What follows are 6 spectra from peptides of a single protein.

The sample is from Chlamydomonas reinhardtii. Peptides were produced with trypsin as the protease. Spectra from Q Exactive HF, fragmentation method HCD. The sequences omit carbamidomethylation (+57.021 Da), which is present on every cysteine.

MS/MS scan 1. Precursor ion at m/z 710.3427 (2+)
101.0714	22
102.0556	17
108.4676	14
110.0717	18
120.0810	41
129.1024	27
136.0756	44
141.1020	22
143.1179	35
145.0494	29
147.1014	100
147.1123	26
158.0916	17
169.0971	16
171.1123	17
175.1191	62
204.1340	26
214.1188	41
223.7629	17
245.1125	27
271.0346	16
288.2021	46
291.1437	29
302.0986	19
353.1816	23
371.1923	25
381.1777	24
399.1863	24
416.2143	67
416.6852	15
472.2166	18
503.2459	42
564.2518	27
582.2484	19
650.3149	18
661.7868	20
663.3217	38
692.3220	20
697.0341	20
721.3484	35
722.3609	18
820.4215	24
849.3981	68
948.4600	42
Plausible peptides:
- (pyro)-QTSVNSVAFSPDGK (99%)
Explained peaks: 101.0714 immonium Q, 120.0810 immonium F, 129.1024 y1-H2O, 147.1123 y1, 204.1340 y2, 371.1923 a4, 381.1777 b4-H2O, 399.1863 b4, 416.2143 y4, 503.2459 y5, 582.2484 b6-H2O, 650.3149 y6, 721.3484 y7, 820.4215 y8

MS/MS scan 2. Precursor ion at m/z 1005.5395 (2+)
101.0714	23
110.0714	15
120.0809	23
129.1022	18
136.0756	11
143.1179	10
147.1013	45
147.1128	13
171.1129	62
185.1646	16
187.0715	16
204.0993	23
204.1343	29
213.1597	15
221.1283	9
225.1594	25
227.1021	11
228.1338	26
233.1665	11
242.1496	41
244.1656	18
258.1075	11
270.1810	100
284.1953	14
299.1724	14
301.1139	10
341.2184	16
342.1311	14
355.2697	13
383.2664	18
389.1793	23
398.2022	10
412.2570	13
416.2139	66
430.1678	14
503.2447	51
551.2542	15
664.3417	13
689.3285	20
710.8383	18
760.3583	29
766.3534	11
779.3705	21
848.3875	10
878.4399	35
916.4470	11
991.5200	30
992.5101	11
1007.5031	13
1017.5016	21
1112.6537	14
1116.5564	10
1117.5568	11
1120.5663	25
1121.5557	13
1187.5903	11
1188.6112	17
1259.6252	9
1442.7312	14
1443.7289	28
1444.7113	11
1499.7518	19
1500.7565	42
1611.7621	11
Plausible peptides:
- VAVLQGPSAAVTGVAWSPDGK (99%)
Explained peaks: 101.0714 immonium Q, 129.1022 y1-H2O, 143.1179 a2, 147.1128 y1, 171.1129 b2, 204.1343 y2, 228.1338 int(GVA), 242.1496 int(AAV), 270.1810 b3, 284.1953 int(AVL), 299.1724 int(LQG), 341.2184 int(VLQ), 355.2697 a4, 383.2664 b4, 398.2022 y4-H2O, 412.2570 int(AVLQ), 416.2139 y4, 503.2447 y5, 664.3417 y14-H2O++, 689.3285 y6, 760.3583 y7, 916.4470 y9, 1017.5016 y10, 1116.5564 y11, 1117.5568 y11 isotope, 1187.5903 y12, 1442.7312 y15, 1499.7518 y16

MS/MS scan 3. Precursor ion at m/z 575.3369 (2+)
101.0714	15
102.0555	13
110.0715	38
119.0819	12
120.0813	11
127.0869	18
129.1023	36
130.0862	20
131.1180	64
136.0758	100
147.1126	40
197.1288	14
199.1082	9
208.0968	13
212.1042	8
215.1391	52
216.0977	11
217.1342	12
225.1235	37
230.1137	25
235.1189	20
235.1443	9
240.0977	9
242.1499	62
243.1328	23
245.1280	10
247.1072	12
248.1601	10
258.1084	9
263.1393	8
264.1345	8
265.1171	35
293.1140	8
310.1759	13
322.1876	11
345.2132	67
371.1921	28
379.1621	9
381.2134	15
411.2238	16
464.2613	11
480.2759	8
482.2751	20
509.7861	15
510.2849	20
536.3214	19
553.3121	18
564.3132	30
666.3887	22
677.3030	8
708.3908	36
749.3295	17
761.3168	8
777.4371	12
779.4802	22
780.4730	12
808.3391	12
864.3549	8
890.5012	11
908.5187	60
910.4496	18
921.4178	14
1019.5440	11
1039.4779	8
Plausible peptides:
- LQELLAHPTK (99%)
Explained peaks: 101.0714 immonium Q, 102.0555 immonium E, 110.0715 immonium H, 129.1023 y1-H2O, 130.0862 y1-NH3, 147.1126 y1, 225.1235 b2-NH3, 242.1499 b2, 248.1601 y2, 322.1876 int(LAH), 345.2132 y3, 371.1921 b3, 464.2613 y4-H2O, 482.2751 y4, 509.7861 y9-H2O++, 510.2849 y9-NH3++, 553.3121 y5, 666.3887 y6, 779.4802 y7, 890.5012 y8-H2O, 908.5187 y8, 1019.5440 y9-NH3

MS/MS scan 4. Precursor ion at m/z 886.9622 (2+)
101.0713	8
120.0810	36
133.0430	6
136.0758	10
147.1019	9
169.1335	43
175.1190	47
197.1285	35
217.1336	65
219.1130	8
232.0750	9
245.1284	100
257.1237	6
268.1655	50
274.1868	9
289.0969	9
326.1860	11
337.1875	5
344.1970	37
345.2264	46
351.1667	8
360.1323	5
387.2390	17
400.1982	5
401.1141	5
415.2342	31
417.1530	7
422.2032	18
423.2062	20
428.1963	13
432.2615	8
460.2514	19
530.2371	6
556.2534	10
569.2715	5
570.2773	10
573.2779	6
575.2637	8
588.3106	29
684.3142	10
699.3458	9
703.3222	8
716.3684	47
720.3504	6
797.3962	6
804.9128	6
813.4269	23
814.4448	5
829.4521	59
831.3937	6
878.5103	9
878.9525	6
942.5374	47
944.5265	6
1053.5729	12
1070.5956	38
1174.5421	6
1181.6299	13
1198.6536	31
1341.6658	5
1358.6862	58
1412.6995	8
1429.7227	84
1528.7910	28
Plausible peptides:
- FPVACQQLLQQDAVR (99%)
Explained peaks: 101.0713 immonium Q, 120.0810 immonium F, 133.0430 immonium C(cam), 169.1335 int(PV-CO), 175.1190 y1, 197.1285 int(PV), 217.1336 a2, 232.0750 int(AC), 245.1284 b2, 257.1237 int(QQ), 268.1655 int(PVA), 274.1868 y2, 289.0969 int(CQ), 326.1860 b3-H2O, 344.1970 b3, 345.2264 y3, 360.1323 int(ACQ), 387.2390 a4, 415.2342 b4, 417.1530 int(CQQ), 428.1963 int(PVAC), 460.2514 y4, 530.2371 int(CQQL), 556.2534 int(PVACQ), 575.2637 b5, 588.3106 y5, 684.3142 int(PVACQQ), 699.3458 y6-NH3, 703.3222 b6, 716.3684 y6, 804.9128 y14-NH3++, 813.4269 y14++, 829.4521 y7, 942.5374 y8, 1053.5729 y9-NH3, 1070.5956 y9, 1181.6299 y10-NH3, 1198.6536 y10, 1341.6658 y11-NH3, 1358.6862 y11, 1412.6995 y12-NH3, 1429.7227 y12, 1528.7910 y13

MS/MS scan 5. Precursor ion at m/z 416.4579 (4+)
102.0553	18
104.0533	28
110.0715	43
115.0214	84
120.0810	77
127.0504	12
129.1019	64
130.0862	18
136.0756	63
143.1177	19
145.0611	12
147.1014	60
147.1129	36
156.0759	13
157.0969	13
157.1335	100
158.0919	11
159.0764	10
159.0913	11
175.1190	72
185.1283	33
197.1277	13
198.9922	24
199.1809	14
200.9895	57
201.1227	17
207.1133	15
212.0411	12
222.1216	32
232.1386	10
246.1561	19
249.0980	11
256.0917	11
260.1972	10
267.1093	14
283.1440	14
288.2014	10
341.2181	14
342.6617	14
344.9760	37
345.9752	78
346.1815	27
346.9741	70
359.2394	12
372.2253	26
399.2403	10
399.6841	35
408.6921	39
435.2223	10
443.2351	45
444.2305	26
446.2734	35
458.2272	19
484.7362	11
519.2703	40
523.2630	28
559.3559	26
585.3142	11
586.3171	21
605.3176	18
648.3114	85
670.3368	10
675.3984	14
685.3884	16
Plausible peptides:
- EHGAAVHNVAFSPNGR (99%)
Explained peaks: 102.0553 a1, 110.0715 immonium H, 120.0810 immonium F, 158.0919 y1-NH3, 175.1190 y1, 222.1216 y4++, 232.1386 y2, 249.0980 b2-H2O, 267.1093 b2, 283.1440 b6++, 342.6617 b7-H2O++, 346.1815 y3, 399.6841 b8-H2O++, 408.6921 b8++, 443.2351 y4, 458.2272 b9++, 484.7362 b10-H2O++, 670.3368 y13++

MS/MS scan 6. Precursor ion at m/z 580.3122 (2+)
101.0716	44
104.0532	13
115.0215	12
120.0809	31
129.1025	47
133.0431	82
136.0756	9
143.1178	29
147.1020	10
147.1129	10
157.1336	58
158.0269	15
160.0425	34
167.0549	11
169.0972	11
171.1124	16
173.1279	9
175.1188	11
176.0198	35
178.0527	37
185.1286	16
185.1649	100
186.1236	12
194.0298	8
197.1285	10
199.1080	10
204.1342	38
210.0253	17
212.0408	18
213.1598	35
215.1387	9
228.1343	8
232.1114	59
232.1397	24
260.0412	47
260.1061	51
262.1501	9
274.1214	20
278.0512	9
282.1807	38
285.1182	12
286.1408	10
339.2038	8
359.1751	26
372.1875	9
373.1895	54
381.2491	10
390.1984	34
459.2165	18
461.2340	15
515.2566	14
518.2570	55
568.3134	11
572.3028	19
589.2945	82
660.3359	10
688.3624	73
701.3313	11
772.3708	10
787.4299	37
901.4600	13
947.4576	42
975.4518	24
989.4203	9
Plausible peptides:
- VLCVVAGAGEGK (99%)
Explained peaks: 129.1025 y1-H2O, 133.0431 immonium C(cam), 147.1129 y1, 185.1649 a2, 186.1236 y2-H2O, 204.1342 y2, 213.1598 b2, 228.1343 int(VAG), 359.1751 int(CVV), 372.1875 y4-H2O, 373.1895 b3, 390.1984 y4, 461.2340 y5, 518.2570 y6, 589.2945 y7, 688.3624 y8, 787.4299 y9, 947.4576 y10

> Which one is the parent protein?
Nephrocystin 3-like N-terminal domain-containing protein (CHLRE_01g039500v5, A0A2K3E799).

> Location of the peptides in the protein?
LQELLAHPTK (28-37), VLCVVAGAGEGK (333-344), FPVACQQLLQQDAVR (395-409), QTSVNSVAFSPDGK (1237-1250), EHGAAVHNVAFSPNGR (1363-1378), VAVLQGPSAAVTGVAWSPDGK (1443-1463).

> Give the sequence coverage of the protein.
They account for 88 of the protein's 1481 residues (6%).